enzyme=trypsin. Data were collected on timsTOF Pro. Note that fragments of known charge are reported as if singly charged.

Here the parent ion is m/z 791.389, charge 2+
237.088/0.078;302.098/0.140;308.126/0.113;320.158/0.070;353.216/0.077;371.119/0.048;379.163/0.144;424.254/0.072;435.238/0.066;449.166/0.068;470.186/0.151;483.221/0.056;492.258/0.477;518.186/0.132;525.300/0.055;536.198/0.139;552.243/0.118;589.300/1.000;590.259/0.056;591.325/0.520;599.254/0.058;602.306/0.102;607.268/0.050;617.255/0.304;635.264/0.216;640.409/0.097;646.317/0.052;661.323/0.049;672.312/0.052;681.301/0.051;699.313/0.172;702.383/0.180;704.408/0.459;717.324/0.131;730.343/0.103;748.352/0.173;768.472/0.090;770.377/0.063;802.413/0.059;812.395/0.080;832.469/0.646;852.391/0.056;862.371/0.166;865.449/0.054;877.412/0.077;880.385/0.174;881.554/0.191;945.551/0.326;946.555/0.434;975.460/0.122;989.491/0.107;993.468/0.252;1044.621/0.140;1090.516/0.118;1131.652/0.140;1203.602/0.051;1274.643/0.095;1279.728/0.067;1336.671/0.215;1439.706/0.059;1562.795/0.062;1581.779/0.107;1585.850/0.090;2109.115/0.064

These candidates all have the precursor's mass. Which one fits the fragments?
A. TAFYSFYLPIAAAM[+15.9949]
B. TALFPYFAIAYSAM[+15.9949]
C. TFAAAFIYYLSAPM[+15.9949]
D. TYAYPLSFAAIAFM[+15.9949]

Answer A: TAFYSFYLPIAAAM[+15.9949].

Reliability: 99%
Annotated peaks: y6 589.300 | b8 993.468 | y7 702.383 | b7 880.385 | b6-H2O 699.313 | b7-H2O 862.371 | y4 379.163 | b6 717.324 | b8-H2O 975.460 | b5-H2O 552.243 | b9 1090.516 | y3 308.126 | b11 1274.643 | y2 237.088 | internal PIAA 353.216 | internal PIAAA 424.254 | b3 320.158 | b4 483.221 | a7 852.391 | y6-CH4SO 525.300 | y8 865.449 | b10 1203.602